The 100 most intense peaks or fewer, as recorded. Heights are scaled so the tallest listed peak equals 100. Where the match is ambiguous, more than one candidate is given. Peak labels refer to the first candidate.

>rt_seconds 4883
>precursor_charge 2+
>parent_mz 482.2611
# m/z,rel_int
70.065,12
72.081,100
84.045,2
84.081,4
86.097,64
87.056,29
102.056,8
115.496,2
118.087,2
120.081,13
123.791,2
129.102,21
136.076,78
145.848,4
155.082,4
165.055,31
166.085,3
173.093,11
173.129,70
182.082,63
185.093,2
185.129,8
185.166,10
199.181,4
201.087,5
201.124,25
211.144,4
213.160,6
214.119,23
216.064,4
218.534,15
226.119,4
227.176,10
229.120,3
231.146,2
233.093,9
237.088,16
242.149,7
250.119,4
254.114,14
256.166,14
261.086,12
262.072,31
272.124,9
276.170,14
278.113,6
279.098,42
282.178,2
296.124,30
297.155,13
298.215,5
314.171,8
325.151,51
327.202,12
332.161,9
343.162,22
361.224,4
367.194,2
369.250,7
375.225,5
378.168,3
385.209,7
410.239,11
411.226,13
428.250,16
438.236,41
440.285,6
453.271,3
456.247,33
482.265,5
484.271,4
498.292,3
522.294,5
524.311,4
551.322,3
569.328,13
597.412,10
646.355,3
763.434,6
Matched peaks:
182.082,y1 +Y
296.124,y2 +N
763.434,y7
201.087,b2 +EA
272.124,b3 +A
343.162,b4 +A
456.247,b5 +L
569.328,b6 +L
278.113,y2-H2O
279.098,y2-NH3
378.168,y3-NH3
254.114,b3-H2O
325.151,b4-H2O
438.236,b5-H2O
551.322,b6-H2O
102.056,a1
173.093,a2
428.250,a5
185.129,int(AL)
185.166,int(LV-CO)
199.181,int(LL-CO)
213.160,int(LV)
214.119,int(VN)
227.176,int(LL)
256.166,int(AAL)
298.215,int(ALL)
327.202,int(LVN)
369.250,int(AALL)
440.285,int(LLVN)
72.081,immonium V
84.045,immonium E-H2O
86.097,immonium L/I
87.056,immonium N
136.076,immonium Y
Candidate: EAAALLVNY
ID confidence: 99%
Protein: Synaptic vesicle membrane protein VAT-1 homolog (VAT1, Q99536) | Observed mass: 962.508 Da | Order not shown by the fragments: E1-A2

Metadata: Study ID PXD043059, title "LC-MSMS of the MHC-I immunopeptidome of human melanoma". organism=Homo sapiens. Sample details: extract: MHC class I immunoprecipitated peptides. No protease was added before measurement. The mass spectrometer was orbitrap.